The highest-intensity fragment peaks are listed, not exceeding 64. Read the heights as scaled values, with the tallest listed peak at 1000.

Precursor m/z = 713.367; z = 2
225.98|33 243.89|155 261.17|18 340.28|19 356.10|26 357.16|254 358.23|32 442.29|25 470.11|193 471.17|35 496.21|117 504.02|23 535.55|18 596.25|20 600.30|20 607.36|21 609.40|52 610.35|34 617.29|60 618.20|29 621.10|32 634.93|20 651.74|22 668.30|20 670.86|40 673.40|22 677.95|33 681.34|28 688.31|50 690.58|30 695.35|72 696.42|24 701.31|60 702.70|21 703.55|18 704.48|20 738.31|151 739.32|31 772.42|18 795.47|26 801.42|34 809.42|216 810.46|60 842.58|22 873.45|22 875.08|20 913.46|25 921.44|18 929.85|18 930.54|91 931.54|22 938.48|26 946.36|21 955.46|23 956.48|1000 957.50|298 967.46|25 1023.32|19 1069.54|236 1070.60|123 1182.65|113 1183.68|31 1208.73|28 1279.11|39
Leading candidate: DQLIFAEIDYAK, probability 99%
Formula: C66H100N14O21
Bonds covered: 7 of 11
Neutral mass: 1424.719 Da
Residues the ladder does not order: D1-Q2, D9-K12
Ions assigned: 225.98 is b2-H2O | 243.89 is b2 | 357.16 is b3 | 358.23 is b3 M+1 | 442.29 is a4 | 470.11 is b4 | 471.17 is b4 M+1 | 496.21 is y4 | 600.30 is b5-NH3 | 609.40 is y5 | 617.29 is b5 | 618.20 is b5 M+1 | 688.31 is b6 | 738.31 is y6 | 739.32 is y6 M+1 | 809.42 is y7 | 810.46 is y7 M+1 | 913.46 is b8-NH3 | 930.54 is b8 | 931.54 is b8 M+1 | 938.48 is y8-H2O | 956.48 is y8 | 957.50 is y8 M+1 | 1069.54 is y9 | 1070.60 is y9 M+1 | 1182.65 is y10 | 1183.68 is y10 M+1

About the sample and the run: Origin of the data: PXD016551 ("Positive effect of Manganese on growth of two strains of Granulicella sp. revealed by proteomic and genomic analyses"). The biological source of the sample is Granulicella sp. Recorded for this sample: strain: WH15; genome: CP042596; material: cells (cytosolic protein extract); time: day 4 of growth; medium: PSYL5 medium. The enzyme used for digestion was trypsin. These are CID spectra acquired on LTQ Orbitrap Velos. MS2 resolution: low (0.5 m/z tolerance).